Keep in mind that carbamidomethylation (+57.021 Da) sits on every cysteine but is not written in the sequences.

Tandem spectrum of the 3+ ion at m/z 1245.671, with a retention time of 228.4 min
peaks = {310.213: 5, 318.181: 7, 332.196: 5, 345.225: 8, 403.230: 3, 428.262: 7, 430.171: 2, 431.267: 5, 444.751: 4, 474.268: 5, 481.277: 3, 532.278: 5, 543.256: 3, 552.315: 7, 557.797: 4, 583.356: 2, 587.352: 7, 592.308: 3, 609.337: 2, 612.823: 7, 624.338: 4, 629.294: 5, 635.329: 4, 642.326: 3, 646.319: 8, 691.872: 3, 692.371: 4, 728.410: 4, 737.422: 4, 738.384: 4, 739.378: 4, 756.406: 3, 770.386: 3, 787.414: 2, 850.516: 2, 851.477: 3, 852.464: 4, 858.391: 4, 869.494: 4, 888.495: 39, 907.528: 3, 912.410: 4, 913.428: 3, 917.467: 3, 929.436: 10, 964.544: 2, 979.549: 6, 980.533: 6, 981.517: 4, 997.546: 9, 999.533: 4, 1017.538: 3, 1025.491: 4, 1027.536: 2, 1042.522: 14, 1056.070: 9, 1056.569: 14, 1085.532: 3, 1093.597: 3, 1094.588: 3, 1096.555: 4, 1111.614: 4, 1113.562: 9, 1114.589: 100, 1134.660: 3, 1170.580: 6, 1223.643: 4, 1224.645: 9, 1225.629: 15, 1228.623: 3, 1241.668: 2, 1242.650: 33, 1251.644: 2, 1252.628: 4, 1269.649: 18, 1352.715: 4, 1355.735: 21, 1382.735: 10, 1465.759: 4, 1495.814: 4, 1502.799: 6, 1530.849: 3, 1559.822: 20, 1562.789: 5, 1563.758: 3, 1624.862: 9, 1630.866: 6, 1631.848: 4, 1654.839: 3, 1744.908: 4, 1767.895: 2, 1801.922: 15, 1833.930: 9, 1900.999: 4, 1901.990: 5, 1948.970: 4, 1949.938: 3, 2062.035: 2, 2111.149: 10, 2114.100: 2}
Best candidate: ALFAENPDAIAGVILEPIVGNAGFIQPEPGFLEGLR - confident, 99%
Theoretical neutral mass: 3733.9719 Da | Matched intensity: 72% | Bond coverage: 27 of 35 | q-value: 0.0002
What each peak is:
| m/z | ion |
|---|---|
| 310.213 | PIV internal |
| 318.181 | GFI internal |
| 332.196 | b3 |
| 345.225 | y3 |
| 403.230 | b4 |
| 444.751 | y8^2+ |
| 474.268 | y4 |
| 481.277 | PIVGN internal |
| 532.278 | b5 |
| 552.315 | PIVGNA internal |
| 557.797 | y10^2+ |
| 587.352 | y5 |
| 612.823 | y11-H2O^2+ |
| 629.294 | b6-NH3 |
| 646.319 | b6 |
| 858.391 | b8 |
| 888.495 | y8 |
| 912.410 | b9-NH3 |
| 929.436 | b9 |
| 999.533 | y9-H2O |
| 1017.538 | y9 |
| 1025.491 | b10-NH3 |
| 1042.522 | b10 |
| 1056.070 | y20^2+ |
| 1056.569 | y20^2+ iso1 |
| 1113.562 | b11 |
| 1114.589 | y10 |
| 1170.580 | b12 |
| 1224.645 | y11-H2O |
| 1225.629 | y11-NH3 |
| 1242.650 | y11 |
| 1251.644 | b13-H2O |
| 1252.628 | b13-NH3 |
| 1269.649 | b13 |
| 1355.735 | y12 |
| 1382.735 | b14 |
| 1495.814 | b15 |
| 1502.799 | y13 |
| 1559.822 | y14 |
| 1624.862 | b16 |
| 1630.866 | y15 |
| 1744.908 | y16 |
| 1801.922 | y17 |
| 1900.999 | y18 |
| 1901.990 | y18 iso1 |
| 2111.149 | y20 |

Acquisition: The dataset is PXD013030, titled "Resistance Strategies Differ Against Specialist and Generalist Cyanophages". Recorded for this sample: organism: Synechococcus; treatment: cyanophage infection. Peptides were generated by digestion with trypsin. How were the spectra acquired? On Q Exactive, using HCD.